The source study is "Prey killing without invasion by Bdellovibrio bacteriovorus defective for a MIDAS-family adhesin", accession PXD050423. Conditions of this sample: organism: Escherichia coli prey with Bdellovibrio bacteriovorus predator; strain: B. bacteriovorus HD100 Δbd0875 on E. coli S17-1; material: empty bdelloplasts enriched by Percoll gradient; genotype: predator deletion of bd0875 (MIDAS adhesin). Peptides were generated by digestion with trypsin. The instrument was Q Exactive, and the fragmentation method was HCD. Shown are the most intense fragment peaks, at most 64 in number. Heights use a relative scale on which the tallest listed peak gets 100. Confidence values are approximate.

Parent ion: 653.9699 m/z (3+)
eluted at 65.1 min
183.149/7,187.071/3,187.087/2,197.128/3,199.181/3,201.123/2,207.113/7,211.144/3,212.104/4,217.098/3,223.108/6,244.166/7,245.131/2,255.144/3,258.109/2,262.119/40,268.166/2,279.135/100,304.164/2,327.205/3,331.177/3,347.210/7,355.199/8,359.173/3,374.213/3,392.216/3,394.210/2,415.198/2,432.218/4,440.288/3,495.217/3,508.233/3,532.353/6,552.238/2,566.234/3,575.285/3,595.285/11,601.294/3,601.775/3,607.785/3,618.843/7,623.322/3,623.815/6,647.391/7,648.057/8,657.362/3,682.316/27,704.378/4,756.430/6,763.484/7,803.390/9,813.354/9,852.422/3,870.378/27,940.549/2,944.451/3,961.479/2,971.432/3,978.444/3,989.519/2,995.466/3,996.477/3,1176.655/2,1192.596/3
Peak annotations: 183.149 a2, 211.144 b2, 304.164 y2, 327.205 a4, 355.199 b4, 415.198 y3-NH3, 432.218 y3, 575.285 int(PSGIGY), 595.285 y4, 682.316 y5, 803.390 b8, 813.354 y6, 870.378 y7, 971.432 y8
Likeliest peptide: LPSGIGYDWTGMSYQER
Confidence: 0.85
Other contenders: LPTGVGYDWTGMSYQER (0.10)
Molecular formula: C87H126N22O28S; Monoisotopic mass: 1958.8833 Da; Error: +2.3 ppm; Explained intensity: 28%; Cleavages seen: 10 of 16; Neutral mass: 1958.888 Da